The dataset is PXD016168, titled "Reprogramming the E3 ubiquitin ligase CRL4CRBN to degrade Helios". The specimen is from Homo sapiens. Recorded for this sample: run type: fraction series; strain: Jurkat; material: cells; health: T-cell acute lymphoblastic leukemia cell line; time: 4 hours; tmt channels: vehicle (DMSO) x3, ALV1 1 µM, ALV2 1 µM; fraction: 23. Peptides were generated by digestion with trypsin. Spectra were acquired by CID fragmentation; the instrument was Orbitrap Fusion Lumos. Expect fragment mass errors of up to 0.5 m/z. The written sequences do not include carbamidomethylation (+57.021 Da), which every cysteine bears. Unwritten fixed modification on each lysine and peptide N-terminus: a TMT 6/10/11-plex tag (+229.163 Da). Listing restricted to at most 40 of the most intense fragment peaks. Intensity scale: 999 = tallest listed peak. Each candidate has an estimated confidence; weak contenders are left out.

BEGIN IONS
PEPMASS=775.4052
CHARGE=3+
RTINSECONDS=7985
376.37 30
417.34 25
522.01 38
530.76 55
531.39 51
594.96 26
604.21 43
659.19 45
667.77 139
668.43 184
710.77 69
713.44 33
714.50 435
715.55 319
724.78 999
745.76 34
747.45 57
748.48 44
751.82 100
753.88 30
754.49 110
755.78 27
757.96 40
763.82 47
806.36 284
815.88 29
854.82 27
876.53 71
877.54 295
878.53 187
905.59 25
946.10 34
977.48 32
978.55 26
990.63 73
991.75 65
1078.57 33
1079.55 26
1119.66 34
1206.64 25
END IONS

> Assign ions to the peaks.
| m/z | ion |
|---|---|
| 417.34 | y3 +LER |
| 714.50 | y6 +PSL |
| 877.54 | y7 +Y |
| 990.63 | y8 +L |
| 747.45 | b5 |
| 876.53 | b6 +E |
| 977.48 | b7 +T |
| 1078.57 | b8 +T |
| 1206.64 | b9 +Q |
| 667.77 | b10++ +Q |
| 806.36 | b12++ +LY |
| 594.96 | b9-H2O++ |
| 724.78 | b11++ or y12++ |
| 878.53 | y7 M+1 |
| 1079.55 | b8 M+1 |

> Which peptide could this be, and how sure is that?
M(+15.99)GEAIETTQQLYPSLLER
P(correct): 99%
Other candidates: none

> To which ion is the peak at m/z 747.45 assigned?
m/z 747.45 is labelled b5, which refers to the first 5 residues (MGEAI), charge 1+.